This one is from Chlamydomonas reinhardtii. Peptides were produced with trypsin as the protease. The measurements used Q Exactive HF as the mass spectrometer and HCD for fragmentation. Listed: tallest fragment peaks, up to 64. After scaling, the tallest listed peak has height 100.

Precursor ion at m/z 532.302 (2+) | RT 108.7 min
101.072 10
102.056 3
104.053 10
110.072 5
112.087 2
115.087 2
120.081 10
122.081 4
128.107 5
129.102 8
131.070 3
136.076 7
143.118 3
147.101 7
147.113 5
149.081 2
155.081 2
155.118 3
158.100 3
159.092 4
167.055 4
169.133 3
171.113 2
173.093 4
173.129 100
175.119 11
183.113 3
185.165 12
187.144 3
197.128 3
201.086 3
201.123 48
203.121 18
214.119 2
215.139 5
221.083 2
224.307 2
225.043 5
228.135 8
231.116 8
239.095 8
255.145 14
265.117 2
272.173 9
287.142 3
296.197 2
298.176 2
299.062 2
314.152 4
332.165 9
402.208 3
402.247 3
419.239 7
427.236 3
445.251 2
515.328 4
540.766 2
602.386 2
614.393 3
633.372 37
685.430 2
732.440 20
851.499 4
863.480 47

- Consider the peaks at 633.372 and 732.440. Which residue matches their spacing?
  Measured gap 99.068 versus residue mass 99.068: a match to valine (V).

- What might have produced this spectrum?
  1. TVMVTLFPR, probability 99%

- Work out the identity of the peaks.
  M immonium (104.05), R-NH3 immonium (112.09), F immonium (120.08), a2 (173.13), y1 (175.12), b2-H2O (183.11), int. TL-CO (187.14), int. TL-H2O (197.13), b2 (201.12), int. VM-CO (203.12), int. TL (215.14), int. VM (231.12), y2-NH3 (255.15), y2 (272.17), b3-H2O (314.15), b3 (332.17), y3 (419.24), int. MVTL (445.25), y5 (633.37), y6 (732.44), y7 (863.48)

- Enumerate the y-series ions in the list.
  y1, y2, y3, y5, y6 and y7.

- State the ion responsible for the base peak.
  m/z 173.129 = a2; the first 2 residues (TV), charge 1+, minus CO.